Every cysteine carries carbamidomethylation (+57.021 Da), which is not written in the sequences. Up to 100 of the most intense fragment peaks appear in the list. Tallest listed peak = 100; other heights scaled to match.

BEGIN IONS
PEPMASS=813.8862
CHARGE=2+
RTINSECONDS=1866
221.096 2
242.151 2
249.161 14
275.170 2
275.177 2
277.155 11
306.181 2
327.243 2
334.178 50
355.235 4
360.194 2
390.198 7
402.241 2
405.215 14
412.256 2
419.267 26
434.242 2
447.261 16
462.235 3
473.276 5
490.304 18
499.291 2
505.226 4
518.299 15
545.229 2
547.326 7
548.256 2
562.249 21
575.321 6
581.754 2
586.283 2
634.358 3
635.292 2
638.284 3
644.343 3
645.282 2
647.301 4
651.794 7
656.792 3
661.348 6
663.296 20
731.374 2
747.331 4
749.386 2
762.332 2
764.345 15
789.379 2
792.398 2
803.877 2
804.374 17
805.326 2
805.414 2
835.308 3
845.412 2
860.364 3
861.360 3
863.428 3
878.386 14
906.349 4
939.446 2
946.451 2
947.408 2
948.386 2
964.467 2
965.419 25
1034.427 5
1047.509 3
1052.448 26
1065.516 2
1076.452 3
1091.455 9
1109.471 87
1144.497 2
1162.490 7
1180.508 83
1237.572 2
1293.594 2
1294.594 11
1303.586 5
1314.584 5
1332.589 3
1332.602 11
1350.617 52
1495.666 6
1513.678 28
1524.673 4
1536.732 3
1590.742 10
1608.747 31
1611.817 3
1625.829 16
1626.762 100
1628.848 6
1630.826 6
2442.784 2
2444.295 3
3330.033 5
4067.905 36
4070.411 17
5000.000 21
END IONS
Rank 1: LYGLAGSSNTTGDDQK [0.99]
Mass error: +2.8 ppm
Matched intensity: 71%
Neutral mass: 1625.758 Da
Residues whose order the peaks leave open: Q15-K16
Matched peaks:
- 1626.762: precursor
- 1109.471: y11
- 1180.508: y12
- 1350.617: y14
- 334.178: b3
- 1513.678: y15
- 419.267: a4
- 1052.448: y10
- 965.419: y9
- 562.249: y5
- 663.296: y6
- 490.304: a5
- 447.261: b4
- 518.299: b5
- 764.345: y7
- 878.386: y8
- 405.215: int(YGLA)
- 249.161: a2
- 277.155: b2
- 1332.602: y14-18
- 1091.455: y11-18
- 1162.490: y12-18
- 547.326: a6
- 390.198: y3
- 1495.666: y15-18
- 575.321: b6
- 647.301: y13^2+
- 505.226: y4
- 1047.509: b11-18
- 861.360: y8-17
- 644.343: b7-18
- 863.428: b9
- 581.754: y12-18^2+
- 964.467: b10
- 749.386: b8
- 1293.594: y13
- 845.412: b9-18
- 731.374: b8-18
- 947.408: y9-18
- 242.151: int(GLA)
- 1065.516: b11
- 645.282: y6-18
- 948.386: y9-17
- 275.170: y2
- 306.181: a3
- 1237.572: b13

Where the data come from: The sample under study is from Adineta vaga. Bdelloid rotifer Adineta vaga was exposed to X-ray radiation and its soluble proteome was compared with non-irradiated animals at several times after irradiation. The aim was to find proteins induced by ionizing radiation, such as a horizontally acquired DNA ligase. Sample conditions: material: whole animal soluble protein extract. Protein digestion was performed with trypsin. The experiment used timsTOF Pro as its mass spectrometer.